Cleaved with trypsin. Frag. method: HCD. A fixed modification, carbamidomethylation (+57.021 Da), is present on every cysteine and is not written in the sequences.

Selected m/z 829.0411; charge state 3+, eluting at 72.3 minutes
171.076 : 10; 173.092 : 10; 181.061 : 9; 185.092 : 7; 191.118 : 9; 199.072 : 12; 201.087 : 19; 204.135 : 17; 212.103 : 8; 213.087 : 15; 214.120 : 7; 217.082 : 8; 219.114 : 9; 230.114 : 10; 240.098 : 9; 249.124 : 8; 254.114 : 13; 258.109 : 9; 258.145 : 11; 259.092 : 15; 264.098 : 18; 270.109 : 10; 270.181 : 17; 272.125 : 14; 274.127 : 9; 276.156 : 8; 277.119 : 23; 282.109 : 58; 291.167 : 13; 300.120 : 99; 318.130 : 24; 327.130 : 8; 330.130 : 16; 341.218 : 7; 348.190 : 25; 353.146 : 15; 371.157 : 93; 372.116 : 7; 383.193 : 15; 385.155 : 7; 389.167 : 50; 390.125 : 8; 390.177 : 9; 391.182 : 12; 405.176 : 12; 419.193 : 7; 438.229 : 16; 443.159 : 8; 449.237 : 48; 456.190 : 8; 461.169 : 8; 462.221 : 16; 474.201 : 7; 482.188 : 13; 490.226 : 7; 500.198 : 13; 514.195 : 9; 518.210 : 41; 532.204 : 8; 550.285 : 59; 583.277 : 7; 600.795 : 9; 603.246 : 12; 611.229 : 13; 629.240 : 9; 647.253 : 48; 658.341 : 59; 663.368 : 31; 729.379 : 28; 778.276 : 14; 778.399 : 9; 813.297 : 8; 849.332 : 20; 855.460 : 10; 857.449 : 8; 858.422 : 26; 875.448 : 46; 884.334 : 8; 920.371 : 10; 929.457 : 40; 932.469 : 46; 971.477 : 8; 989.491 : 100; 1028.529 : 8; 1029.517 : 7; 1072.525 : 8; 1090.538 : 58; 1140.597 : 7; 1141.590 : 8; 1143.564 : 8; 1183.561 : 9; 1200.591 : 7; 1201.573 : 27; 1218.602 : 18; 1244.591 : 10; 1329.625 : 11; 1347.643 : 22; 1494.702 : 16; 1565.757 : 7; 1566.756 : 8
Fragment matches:
m/z 204.135: y2 +GK
m/z 291.167: y3 +S
m/z 348.190: y4 +G
m/z 449.237: y5 +T
m/z 550.285: y6 +T
m/z 663.368: y7 +L
m/z 778.399: y8 +D
m/z 875.448: y9 +P
m/z 438.229: y9++
m/z 932.469: y10 +G
m/z 989.491: y11 +G
m/z 1090.538: y12 +T
m/z 1218.602: y13 +Q
m/z 1347.643: y14 +E
m/z 1494.702: y15 +F
m/z 1565.757: y16 +A
m/z 217.082: b2 +[Acetyl]-SS
m/z 318.130: b3 +T
m/z 389.167: b4 +A
m/z 518.210: b5 +E
m/z 647.253: b6 +E
m/z 849.332: b8 +MA
m/z 920.371: b9 +A
m/z 858.422: y9-NH3
m/z 971.477: y11-H2O
m/z 1072.525: y12-H2O
m/z 1200.591: y13-H2O
m/z 1201.573: y13-NH3
m/z 600.795: y13-H2O++
m/z 1329.625: y14-H2O
m/z 199.072: b2-H2O
m/z 300.120: b3-H2O
m/z 371.157: b4-H2O
m/z 500.198: b5-H2O
m/z 629.240: b6-H2O
m/z 173.092: int. TA
m/z 185.092: int. PD-CO
m/z 191.118: int. AF-CO
m/z 201.087: int. AE
m/z 212.103: int. GGP
m/z 213.087: int. PD
m/z 214.120: int. AAA
m/z 219.114: int. AF
m/z 230.114: int. QT
m/z 240.098: int. EQ-H2O
m/z 249.124: int. FE-CO
m/z 258.109: int. EQ
m/z 259.092: int. EE
m/z 270.109: int. GPD
m/z 277.119: int. FE
m/z 327.130: int. GGPD
m/z 330.130: int. AEE
m/z 383.193: int. GPDL
m/z 405.176: int. FEQ
m/z 419.193: int. AAFE
m/z 461.169: int. AEEM
m/z 1566.756: y16 isotope
Assignment: [Acetyl]-SSTAEEMAAAFEQTGGPDLTTGSGK
Match confidence: very high
Competing matches: none close
Modified residues: acetylation on the N-terminus
Formula: C102H161N27O43S
Theoretical neutral mass: 2484.0962 Da
Matched intensity: 69%
Bonds covered: 21 of 24
Neutral mass: 2484.101 Da
Order not shown by the fragments: S1-S2, M7-A8, G24-K25